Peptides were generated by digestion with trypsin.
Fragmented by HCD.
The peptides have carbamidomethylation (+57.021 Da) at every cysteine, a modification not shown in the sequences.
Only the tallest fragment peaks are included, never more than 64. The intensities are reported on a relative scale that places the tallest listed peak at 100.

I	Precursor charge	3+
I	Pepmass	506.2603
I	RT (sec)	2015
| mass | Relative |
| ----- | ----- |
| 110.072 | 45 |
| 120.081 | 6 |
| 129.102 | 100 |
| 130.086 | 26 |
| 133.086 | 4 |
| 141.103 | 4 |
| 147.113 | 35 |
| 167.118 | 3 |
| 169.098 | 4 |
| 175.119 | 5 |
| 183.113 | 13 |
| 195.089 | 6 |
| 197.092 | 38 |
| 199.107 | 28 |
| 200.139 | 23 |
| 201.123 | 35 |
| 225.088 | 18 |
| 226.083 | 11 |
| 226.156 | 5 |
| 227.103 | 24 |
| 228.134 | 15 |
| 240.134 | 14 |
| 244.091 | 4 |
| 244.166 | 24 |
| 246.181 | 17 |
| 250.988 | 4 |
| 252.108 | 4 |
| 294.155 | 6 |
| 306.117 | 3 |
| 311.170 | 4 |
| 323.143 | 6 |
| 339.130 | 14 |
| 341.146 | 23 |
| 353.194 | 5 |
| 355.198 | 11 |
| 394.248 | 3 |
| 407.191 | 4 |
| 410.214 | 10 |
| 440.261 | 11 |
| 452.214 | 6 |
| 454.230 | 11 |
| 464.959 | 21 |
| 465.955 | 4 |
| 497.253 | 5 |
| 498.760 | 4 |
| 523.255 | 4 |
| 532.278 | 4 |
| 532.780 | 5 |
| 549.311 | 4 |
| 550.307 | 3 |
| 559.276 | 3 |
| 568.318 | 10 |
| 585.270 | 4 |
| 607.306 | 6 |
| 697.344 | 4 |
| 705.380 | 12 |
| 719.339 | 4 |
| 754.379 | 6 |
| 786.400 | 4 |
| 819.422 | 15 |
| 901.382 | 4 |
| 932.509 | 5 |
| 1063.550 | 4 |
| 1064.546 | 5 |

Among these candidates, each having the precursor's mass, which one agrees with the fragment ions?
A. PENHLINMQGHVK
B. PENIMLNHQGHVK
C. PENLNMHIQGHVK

B. Matched b and y ions stand at 6 for A, 15 for B and 9 for C.

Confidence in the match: 99%
Annotated peaks: y1 at 147.113; y2 at 246.181; y4 at 440.261; y5 at 568.318; y6 at 705.380; y6²⁺ at 353.194; y7 at 819.422; y7²⁺ at 410.214; y8 at 932.509; y9 at 1063.550; y9²⁺ at 532.278; b2 at 227.103; b3 at 341.146; b4 at 454.230; b5 at 585.270; y1-H2O at 129.102; y1-NH3 at 130.086; a2 at 199.107; int(GHV) at 294.155; imm H at 110.072; y9²⁺+i at 532.780; y9+i at 1064.546